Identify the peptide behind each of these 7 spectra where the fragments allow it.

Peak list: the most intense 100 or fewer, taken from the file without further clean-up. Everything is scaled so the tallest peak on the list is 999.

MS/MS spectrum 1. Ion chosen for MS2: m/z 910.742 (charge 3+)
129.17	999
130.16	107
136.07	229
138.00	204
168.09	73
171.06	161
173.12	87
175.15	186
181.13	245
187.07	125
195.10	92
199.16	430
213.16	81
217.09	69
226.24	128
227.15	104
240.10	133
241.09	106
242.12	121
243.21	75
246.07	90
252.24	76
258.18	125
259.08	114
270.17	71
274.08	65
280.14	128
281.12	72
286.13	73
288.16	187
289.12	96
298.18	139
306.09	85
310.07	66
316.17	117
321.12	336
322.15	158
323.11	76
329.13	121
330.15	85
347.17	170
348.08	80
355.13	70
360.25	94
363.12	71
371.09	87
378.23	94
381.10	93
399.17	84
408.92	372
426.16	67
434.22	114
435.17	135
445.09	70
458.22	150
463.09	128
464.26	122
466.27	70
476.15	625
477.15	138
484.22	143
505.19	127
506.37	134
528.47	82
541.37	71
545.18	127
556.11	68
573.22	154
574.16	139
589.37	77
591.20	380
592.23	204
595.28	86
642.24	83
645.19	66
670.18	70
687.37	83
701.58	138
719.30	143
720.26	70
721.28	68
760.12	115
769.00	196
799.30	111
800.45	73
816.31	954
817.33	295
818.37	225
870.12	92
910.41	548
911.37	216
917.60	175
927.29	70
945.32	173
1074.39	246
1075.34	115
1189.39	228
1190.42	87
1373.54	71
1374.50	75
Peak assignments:
175.15  y1
246.07  y2
347.17  y3
476.15  y4
591.20  y5
719.30  y6
360.25  y6(2+)
816.31  y7
408.92  y7(2+)
945.32  y8
1074.39  y9
1189.39  y10
595.28  y10(2+)
355.13  b3
484.22  b4
541.37  b5
670.18  b6
799.30  b7
329.13  y3-18
573.22  y5-18
927.29  y8-18
1373.54  y12-98
687.37  y12-98(2+)
466.27  b4-18
199.16  a2
642.24  a6
917.60  y16-98(2+) or y15(2+)
136.07  immonium Y
477.15  y4 iso1
720.26  y6 iso1
800.45  b7 iso1
817.33  y7 iso1
1075.34  y9 iso1
1190.42  y10 iso1
1374.50  y12-98 iso1
First choice: LLKEGEEPTVYS[Phospho]DDEEPKDETAR (confidence 95%)
Modified residues: phosphorylation on S12 | Bond coverage: 15 of 22 | Species: Mus musculus

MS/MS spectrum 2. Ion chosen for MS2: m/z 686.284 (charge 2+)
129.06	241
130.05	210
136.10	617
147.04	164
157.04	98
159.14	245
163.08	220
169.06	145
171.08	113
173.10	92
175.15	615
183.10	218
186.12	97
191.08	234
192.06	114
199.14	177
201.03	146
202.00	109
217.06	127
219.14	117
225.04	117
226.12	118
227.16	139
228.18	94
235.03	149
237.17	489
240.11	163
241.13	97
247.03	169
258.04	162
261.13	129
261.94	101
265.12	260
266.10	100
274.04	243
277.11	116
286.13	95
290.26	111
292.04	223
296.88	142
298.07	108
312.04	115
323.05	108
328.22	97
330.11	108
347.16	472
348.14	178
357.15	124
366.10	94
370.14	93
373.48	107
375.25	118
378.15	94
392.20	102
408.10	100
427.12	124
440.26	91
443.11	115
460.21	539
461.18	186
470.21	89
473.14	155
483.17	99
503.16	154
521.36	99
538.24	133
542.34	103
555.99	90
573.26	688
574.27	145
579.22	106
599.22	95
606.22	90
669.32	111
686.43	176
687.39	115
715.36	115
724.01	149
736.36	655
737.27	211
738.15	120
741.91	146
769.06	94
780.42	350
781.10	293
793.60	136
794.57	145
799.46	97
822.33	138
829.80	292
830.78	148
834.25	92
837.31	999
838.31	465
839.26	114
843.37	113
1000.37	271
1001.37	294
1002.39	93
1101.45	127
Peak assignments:
175.15  y1
290.26  y2
347.16  y3
460.21  y4
573.26  y5
736.36  y6
837.31  y7
1000.37  y8
191.08  b2
157.04  y1-18
173.10  b2-18
274.04  b3-98
538.24  b5-98
781.10  b6-18
163.08  a2
136.10  immonium Y
461.18  y4 iso1
574.27  y5 iso1
737.27  y6 iso1
838.31  y7 iso1
First choice: SCT[Phospho]YTYLLGDR (confidence 80%); or S[Phospho]CTYTYLLGDR (confidence 20%)
Positional isomers that this scan does not fully resolve.
Species: Mus musculus

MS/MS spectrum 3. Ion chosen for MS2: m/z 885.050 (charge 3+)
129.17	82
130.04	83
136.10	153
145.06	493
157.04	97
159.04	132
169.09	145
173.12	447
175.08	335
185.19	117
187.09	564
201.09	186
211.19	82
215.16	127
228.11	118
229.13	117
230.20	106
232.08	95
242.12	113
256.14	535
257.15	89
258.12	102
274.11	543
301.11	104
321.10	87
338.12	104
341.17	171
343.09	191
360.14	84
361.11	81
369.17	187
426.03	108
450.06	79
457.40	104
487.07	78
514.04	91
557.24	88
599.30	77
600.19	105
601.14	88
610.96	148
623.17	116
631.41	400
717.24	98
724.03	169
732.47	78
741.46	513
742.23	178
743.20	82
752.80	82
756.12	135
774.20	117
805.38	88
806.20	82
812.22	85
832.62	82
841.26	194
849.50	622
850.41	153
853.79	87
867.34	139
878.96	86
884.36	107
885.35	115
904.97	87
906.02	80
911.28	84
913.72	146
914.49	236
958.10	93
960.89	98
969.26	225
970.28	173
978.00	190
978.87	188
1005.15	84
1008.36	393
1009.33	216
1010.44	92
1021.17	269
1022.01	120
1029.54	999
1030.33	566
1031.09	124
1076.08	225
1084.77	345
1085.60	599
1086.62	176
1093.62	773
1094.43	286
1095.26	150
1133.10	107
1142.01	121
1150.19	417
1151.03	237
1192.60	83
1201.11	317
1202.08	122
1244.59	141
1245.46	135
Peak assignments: -
First choice: not identified

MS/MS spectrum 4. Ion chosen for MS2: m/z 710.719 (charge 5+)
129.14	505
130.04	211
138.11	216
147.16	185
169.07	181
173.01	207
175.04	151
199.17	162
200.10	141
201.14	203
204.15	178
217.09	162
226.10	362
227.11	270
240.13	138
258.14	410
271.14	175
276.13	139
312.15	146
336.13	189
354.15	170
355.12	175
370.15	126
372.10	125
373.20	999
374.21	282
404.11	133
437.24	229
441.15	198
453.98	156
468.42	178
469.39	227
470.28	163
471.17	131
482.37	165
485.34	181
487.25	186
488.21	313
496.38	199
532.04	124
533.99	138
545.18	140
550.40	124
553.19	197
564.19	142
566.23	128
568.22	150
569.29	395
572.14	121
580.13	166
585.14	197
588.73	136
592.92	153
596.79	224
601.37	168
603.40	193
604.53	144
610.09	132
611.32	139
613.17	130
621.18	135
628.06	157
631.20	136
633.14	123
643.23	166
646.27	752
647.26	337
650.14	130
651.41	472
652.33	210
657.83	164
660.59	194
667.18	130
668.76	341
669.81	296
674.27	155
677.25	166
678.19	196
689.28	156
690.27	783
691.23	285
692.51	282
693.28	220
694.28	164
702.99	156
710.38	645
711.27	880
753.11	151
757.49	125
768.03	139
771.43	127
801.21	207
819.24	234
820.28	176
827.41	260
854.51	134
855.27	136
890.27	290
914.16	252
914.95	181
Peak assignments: -
First choice: none found

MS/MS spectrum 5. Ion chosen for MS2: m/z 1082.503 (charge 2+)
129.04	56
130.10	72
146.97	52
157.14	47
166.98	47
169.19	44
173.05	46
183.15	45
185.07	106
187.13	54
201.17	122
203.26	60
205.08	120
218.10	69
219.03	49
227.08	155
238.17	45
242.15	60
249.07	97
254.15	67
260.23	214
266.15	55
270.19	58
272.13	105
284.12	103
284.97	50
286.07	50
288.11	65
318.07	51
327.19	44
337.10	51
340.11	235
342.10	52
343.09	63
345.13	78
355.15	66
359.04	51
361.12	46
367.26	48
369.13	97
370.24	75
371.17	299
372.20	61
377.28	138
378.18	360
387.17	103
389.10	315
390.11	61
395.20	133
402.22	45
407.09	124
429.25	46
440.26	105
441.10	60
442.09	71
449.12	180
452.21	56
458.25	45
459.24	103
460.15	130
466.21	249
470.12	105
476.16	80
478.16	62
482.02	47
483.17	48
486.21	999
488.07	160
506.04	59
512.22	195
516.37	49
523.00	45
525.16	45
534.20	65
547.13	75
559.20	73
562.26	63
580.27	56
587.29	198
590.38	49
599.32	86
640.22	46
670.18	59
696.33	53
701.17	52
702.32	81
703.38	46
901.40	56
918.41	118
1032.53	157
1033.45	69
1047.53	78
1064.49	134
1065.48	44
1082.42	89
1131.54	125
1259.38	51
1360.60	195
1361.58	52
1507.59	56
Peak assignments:
146.97  y1
218.10  y2
402.22  y4
459.24  y5
587.29  y6
702.32  y7
918.41  y9
1032.53  y10
1131.54  y11
1360.60  y13
205.08  b2
129.04  y1-18
130.10  y1-17
901.40  y9-17
187.13  b2-18
288.11  b3-18
389.10  b4-98
488.07  b5-98
559.20  b6-98
390.11  b4-98 iso1
703.38  y7 iso1
1361.58  y13 iso1
First choice: TCTT[Phospho]VAFTQVNSEDKGALAK (confidence 40%); or TCT[Phospho]TVAFTQVNSEDKGALAK (confidence 30%); or TCTTVAFT[Phospho]QVNSEDKGALAK (confidence 15%); or T[Phospho]CTTVAFTQVNSEDKGALAK (confidence 10%)
Positional isomers that this scan does not fully resolve.
Species: Mus musculus

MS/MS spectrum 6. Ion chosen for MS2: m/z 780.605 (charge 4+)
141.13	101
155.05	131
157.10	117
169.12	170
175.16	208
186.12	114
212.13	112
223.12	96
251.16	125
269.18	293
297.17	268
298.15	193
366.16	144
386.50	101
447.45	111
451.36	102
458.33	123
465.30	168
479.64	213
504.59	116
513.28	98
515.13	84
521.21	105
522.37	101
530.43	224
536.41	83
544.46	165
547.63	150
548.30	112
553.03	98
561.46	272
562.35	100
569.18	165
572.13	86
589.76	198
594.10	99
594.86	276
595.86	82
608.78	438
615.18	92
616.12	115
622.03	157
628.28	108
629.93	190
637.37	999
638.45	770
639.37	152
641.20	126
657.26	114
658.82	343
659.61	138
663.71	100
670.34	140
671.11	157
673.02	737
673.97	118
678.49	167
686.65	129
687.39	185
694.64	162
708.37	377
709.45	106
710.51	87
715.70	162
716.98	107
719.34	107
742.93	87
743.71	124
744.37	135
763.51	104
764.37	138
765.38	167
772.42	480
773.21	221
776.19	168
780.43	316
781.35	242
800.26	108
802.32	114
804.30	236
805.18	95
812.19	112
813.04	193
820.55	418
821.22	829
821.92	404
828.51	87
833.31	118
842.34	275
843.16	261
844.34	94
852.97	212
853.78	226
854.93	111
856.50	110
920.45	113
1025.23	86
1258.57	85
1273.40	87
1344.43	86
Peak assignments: -
First choice: no reliable match

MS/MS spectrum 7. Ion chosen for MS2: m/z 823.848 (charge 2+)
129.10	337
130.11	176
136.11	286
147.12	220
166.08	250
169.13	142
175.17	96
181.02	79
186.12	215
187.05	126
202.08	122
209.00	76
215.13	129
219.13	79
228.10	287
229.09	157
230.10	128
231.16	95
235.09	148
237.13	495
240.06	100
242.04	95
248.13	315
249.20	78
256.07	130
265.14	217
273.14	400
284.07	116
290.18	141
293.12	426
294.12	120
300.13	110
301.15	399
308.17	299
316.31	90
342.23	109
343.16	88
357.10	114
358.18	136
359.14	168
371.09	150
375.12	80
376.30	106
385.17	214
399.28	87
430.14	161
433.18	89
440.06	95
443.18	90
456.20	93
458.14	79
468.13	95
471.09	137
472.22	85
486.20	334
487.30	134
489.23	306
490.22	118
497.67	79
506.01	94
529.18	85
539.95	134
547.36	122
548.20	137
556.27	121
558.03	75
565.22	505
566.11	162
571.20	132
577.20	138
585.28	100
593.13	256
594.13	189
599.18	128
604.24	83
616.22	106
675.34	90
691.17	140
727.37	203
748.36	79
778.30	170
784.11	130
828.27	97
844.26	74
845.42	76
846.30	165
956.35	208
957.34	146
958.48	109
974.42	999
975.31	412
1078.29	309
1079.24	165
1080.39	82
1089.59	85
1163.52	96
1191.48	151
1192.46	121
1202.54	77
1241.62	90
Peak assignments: -
First choice: unknown

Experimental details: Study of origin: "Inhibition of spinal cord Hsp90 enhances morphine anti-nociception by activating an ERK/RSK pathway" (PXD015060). Organism of origin: Mus musculus. The study asks how inhibiting Hsp90 in the spinal cord changes mu-opioid receptor signaling and morphine pain relief in mice. For proteomics, spinal cord lysates from mice treated intrathecally with the Hsp90 inhibitor 17-AAG or with vehicle (3 mice each) were compared by label-free quantitative proteomics. Source instrument: Orbitrap Fusion Lumos. The fragment scans are low resolution (about ±0.5 m/z).